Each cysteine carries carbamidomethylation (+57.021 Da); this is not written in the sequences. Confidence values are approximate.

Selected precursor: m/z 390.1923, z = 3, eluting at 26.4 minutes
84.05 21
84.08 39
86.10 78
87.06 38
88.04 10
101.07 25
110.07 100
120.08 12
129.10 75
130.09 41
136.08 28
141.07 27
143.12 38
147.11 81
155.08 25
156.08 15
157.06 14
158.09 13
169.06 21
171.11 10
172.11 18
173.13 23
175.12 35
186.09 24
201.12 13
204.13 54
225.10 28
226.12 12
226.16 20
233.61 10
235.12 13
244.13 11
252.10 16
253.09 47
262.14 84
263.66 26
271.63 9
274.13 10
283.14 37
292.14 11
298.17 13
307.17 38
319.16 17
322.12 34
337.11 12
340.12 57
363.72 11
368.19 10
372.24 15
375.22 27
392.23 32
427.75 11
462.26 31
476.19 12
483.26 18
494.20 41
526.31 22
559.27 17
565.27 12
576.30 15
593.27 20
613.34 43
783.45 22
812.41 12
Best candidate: SDHPGVNSLDK
Confidence: 99%
Could also be: none
PTMs: none; Formula: C48H77N15O19; Error: +2.6 ppm; Explained intensity: 49%; Source protein: Phosphotransferase (hxk-2, Q9XU15)
What each peak is: [(84.08, "immonium K-NH3"), (86.10, "immonium L/I"), (87.06, "immonium N"), (88.04, "immonium D"), (110.07, "immonium H"), (129.10, "y1-H2O"), (130.09, "y1-NH3"), (147.11, "y1"), (244.13, "y2-H2O"), (262.14, "y2"), (292.14, "HPG internal"), (322.12, "b3-H2O"), (340.12, "b3"), (368.19, "PGVN internal"), (375.22, "y3"), (462.26, "y4"), (476.19, "b5-H2O"), (494.20, "b5"), (559.27, "y5-NH3"), (565.27, "a6"), (576.30, "y5"), (593.27, "b6"), (812.41, "y8-NH3")]

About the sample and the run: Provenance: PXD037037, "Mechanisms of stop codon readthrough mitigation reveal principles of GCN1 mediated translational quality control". The study's record names Caenorhabditis elegans and Homo sapiens. Proteins were digested with trypsin. Run on Q Exactive HF, fragmented with HCD.